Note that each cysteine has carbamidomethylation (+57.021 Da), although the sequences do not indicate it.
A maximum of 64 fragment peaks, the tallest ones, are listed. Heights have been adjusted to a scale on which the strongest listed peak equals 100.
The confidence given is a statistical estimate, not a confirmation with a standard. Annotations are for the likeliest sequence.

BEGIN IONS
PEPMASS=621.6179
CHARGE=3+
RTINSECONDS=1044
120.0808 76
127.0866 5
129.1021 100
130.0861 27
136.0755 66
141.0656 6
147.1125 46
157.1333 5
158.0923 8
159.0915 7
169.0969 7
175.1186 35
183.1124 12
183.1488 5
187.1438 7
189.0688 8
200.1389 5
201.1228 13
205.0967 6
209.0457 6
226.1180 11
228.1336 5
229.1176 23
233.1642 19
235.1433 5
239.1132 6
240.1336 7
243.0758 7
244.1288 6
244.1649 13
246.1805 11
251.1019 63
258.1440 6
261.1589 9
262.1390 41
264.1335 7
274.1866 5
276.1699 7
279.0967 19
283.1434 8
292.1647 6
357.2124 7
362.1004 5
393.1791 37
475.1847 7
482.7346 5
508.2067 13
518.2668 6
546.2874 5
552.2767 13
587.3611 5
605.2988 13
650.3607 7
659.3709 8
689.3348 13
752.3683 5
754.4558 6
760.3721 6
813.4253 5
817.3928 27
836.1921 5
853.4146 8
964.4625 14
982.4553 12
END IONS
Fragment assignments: imm(F) (120.0808) | y1-H2O (129.1021) | y1-NH3 (130.0861) | imm(Y) (136.0755) | y1 (147.1125) | b2-H2O (240.1336) | y2 (244.1649) | b2 (258.1440) | y5 (546.2874) | y6 (659.3709)
First choice: KEYYFDNDELSNTPK
Estimated probability: 90%
Formula: C83H119N19O30
Precursor error: -2.8 ppm
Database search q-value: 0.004
Precursor neutral mass: 1861.832 Da

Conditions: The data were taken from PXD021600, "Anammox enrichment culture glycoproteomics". Species in the dataset: Candidatus Kuenenia stuttgartensis and Candidatus Brocadia sapporoensis. Bead-beating lysis, TCA precipitation, reduction/alkylation, trypsin digestion, HLB desalting, optional ZIC glycopeptide enrichment or in-gel digestion; nanoLC C18 on Q Exactive Plus, DDA top10 (MS2 17K or 140K resolution). Peptides were generated by digestion with trypsin. Dissociation method: HCD.